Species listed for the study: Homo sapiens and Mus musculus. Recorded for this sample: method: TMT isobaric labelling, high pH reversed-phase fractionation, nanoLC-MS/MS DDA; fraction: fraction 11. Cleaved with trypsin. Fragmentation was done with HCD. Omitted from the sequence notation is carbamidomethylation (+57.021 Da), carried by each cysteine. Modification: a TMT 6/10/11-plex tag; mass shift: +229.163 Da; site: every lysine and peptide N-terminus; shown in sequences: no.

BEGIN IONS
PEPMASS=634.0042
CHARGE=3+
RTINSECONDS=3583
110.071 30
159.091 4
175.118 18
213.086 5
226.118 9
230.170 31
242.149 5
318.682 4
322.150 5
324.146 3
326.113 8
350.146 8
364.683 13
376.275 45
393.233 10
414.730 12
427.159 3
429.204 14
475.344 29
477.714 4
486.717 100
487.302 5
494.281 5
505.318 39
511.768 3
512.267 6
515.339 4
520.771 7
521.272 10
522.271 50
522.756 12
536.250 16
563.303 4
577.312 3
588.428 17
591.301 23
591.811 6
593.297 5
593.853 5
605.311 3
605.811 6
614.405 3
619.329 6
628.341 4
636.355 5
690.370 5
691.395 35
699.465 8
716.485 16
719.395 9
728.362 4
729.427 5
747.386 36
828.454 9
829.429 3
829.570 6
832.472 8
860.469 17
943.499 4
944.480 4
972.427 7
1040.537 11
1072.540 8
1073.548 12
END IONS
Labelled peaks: y1 (376.275); y2 (505.318); y3 (691.395); y4 (828.454); y4++ (414.730); y6 (1040.537); y6++ (520.771); y7++ (577.312); b1 (393.233); b2 (522.271); b3 (619.329); b4 (747.386); b5 (860.469); b7 (1072.540); b8++ (605.311); y2-H2O (487.302); y6-H2O++ (511.768); a2 (494.281); a4 (719.395); a5 (832.472); PD internal (213.086); PQ internal (226.118); QL internal (242.149); HW internal (324.146); PDH internal (350.146); imm H (110.071); imm W (159.091); cleaved tag (230.170)
Leading candidate: YEPQLPDHWEK
Confidence: 99%
Formula: C83[13C]8H132N18[15N]2O24
Precursor neutral mass: 1898.991 Da
Stretches of unproven order: P6-D7